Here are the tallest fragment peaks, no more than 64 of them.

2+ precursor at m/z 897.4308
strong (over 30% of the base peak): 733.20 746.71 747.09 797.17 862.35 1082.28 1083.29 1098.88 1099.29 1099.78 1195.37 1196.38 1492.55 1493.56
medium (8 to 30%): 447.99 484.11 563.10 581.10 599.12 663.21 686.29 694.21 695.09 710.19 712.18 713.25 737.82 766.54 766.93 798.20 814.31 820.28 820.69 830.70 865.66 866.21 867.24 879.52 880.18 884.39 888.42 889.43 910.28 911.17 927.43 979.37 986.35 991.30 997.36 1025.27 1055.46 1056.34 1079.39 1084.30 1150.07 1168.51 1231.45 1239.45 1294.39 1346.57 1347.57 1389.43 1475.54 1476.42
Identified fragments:
- 447.99: y4
- 563.10: y5
- 710.19: y6
- 797.17: y7
- 910.28: y8
- 1025.27: y9
- 1082.28: y10
- 1195.37: y11
- 1294.39: y12
- 1492.55: y14
- 746.71: y14^2
- 820.28: y15^2
- 599.12: b6
- 712.18: b7
- 884.39: b9
- 997.36: b10
- 1231.45: b12
- 1346.57: b13
- 1475.54: b14
- 581.10: b6-18
- 694.21: b7-18
- 866.21: b9-18
- 979.37: b10-18
- 888.42: p-18^2
- 713.25: b7+i
- 798.20: y7+i
- 911.17: y8+i
- 1083.29: y10+i
- 1196.38: y11+i
- 1347.57: b13+i
- 1476.42: b14+i
- 1493.56: y14+i
ID: GPFPTVLGDISFDEKGD
How sure: 99%
Mods: none; Mass error: -2.7 ppm; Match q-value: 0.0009; Neutral mass: 1792.847 Da; Specificity: one end was not made by the enzyme; Stretches of unproven order: G1-P2, P4-T5, K15-D17

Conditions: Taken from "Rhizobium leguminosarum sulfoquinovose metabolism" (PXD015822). The sample derives from Rhizobium cf. leguminosarum. Sample details: material: whole cell lysate; treatment: sulfoquinovose. The protease here was trypsin. For these measurements the instrument was LTQ Orbitrap Elite and fragmentation was done by CID. Fragment masses are of low resolution, good to about 0.5 m/z.